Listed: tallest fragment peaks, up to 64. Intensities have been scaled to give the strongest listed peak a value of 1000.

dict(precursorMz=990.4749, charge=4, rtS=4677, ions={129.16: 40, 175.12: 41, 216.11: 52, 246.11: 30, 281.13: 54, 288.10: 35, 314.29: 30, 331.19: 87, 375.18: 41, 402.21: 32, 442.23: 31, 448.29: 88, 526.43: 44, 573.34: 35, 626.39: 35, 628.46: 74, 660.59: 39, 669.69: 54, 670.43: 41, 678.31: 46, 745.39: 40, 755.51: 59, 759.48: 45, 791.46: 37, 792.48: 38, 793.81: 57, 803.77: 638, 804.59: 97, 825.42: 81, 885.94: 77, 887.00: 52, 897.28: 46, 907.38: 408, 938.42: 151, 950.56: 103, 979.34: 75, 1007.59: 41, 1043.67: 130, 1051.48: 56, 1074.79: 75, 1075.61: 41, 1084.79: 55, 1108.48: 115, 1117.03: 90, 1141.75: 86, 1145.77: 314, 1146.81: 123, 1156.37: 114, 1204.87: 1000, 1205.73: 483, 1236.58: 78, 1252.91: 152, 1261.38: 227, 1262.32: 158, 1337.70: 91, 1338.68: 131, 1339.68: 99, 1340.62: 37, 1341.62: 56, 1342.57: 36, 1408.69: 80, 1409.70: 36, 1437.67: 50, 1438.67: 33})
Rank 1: RTYSSDDILDDGVLPPTVTLSETSYQSERLEDEAR with an M+1 precursor
Certainty: 55%
Close rivals: RTYSSDDILDDGVLPPTVTLSETSYQ[+0.9840]SERLEDEAR (confidence 20%)
Measured neutral mass: 3957.870 Da (M+1 peak)
What each peak is, taking the likeliest candidate: 1204.87: y21++ | 803.77: y21+++ | 1261.38: y22++ | 938.42: b8 | 1338.68: b12 | 1156.37: y20++ | 1339.68: b12 iso1 | 825.42: b7 | 1051.48: b9 | 1437.67: b13 | 526.43: b9++ | 375.18: y3 | 175.12: y1 | 129.16: a1 | 792.48: y13++ | 1438.67: b13 iso1

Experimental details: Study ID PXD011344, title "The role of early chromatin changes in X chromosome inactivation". Biological source: Mus musculus. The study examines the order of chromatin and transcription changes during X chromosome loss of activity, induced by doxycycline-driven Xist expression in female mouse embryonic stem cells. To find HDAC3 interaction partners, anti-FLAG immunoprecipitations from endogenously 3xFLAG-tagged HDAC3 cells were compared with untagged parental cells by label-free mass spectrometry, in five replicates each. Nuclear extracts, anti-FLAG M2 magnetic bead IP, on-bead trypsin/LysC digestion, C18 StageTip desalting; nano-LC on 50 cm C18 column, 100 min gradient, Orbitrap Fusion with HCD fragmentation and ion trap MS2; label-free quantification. Experimental condition: strain: TX1072 female embryonic stem cell line or derived clone; material: embryonic stem cell nuclear extract; extract: anti-FLAG immunoprecipitation, on-bead digest. Enzymatic digestion was performed using trypsin. Which instrument and fragmentation? Orbitrap Fusion and HCD. Fragment tolerance: 0.5 m/z.